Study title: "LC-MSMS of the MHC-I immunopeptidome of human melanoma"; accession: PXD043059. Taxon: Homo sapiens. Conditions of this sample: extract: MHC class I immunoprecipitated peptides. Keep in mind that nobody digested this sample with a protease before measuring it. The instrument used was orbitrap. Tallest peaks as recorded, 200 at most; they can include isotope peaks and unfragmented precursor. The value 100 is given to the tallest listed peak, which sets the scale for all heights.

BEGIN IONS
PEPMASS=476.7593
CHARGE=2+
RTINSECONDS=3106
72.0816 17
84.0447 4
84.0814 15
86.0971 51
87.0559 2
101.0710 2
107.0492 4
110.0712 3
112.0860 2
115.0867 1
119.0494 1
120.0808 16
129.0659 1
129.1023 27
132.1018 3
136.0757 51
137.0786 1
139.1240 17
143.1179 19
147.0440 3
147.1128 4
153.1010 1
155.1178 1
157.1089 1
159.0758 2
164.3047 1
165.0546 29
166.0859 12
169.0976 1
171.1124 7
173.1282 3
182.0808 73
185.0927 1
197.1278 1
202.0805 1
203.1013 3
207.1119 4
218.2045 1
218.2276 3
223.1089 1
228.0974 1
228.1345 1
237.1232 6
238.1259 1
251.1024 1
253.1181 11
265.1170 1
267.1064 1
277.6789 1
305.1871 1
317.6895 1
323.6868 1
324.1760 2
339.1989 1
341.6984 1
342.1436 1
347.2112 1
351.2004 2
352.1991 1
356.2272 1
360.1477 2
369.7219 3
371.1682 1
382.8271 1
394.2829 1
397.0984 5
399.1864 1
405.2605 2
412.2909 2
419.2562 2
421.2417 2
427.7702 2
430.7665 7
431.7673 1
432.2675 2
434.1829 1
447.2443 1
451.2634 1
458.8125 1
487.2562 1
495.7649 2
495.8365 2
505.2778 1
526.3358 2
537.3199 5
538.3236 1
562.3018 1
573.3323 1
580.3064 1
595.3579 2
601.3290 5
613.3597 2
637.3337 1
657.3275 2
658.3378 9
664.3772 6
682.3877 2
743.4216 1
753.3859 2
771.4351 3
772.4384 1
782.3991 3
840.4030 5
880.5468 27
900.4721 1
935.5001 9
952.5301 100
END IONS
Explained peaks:
y1: 182.0808
y2: 253.1181
y7: 782.3991
b2: 171.1124
b4: 412.2909
b5: 526.3358
b6: 613.3597
b8: 771.4351
b2-18: 153.1010
b4-18: 394.2829
b6-18: 595.3579
b7-18: 682.3877
b7-18^2: 341.6984
a2: 143.1179
internal KIN: 356.2272
internal NSSA: 360.1477
imm. K-17: 84.0814
imm. L/I: 86.0971
imm. N: 87.0559
imm. Y: 136.0757
imm. Y isotope: 137.0786
b8 isotope: 772.4384
Proposed sequence: GIKINSSAY, firm, 99%
Chemical formula: C42H69N11O14
Theoretical neutral mass: 951.5025 Da
Error: +1.6 ppm
Share of listed intensity explained: 38%
Backbone bonds with an ion: 6 of 8
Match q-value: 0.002
From protein: Ferroptosis suppressor protein 1 (AIFM2, Q9BRQ8)
Location: 244-252
Order not fixed by the main ion series: G1-I2, K3-I4